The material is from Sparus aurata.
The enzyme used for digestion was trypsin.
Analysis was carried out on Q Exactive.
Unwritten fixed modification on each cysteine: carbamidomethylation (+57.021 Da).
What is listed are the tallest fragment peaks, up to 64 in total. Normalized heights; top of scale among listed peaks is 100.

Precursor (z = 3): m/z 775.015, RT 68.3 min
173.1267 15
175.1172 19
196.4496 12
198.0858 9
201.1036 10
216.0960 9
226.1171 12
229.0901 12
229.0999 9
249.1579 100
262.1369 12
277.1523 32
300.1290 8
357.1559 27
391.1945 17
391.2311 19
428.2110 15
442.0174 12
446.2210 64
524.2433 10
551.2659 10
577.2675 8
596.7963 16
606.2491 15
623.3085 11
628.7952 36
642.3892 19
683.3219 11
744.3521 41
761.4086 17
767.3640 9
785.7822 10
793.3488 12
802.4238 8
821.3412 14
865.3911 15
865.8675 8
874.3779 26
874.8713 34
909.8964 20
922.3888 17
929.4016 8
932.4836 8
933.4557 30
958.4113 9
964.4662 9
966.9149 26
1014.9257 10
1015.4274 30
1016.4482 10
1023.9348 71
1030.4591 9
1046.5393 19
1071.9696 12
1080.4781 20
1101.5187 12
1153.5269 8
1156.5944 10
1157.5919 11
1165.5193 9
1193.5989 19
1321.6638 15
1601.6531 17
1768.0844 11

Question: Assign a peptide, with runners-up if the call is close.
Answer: YLNNAYTREEFTNTCPSDK, 99%

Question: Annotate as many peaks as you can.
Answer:
198.0858: int TN-H2O
216.0960: int TN
229.0901: int NN
249.1579: a2
262.1369: y2
277.1523: b2
300.1290: int NNA
391.1945: b3
428.2110: y4-H2O
446.2210: y4
606.2491: y5
821.3412: y7
865.8675: y14-NH3²⁺
874.3779: y14²⁺
909.8964: y15²⁺
922.3888: y8
958.4113: y16-NH3²⁺
966.9149: y16²⁺
1014.9257: y17-H2O²⁺
1015.4274: y17-NH3²⁺
1023.9348: y17²⁺
1071.9696: y18-NH3²⁺
1080.4781: y18²⁺

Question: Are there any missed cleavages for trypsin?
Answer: 1, on the C-terminal side of R8.

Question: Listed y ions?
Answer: y2, y4, y5, y7, y8, y14, y15, y16, y17 and y18.

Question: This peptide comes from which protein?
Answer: Chloride intracellular channel protein (CLIC4, A0A671WJR3), residues 219 to 237.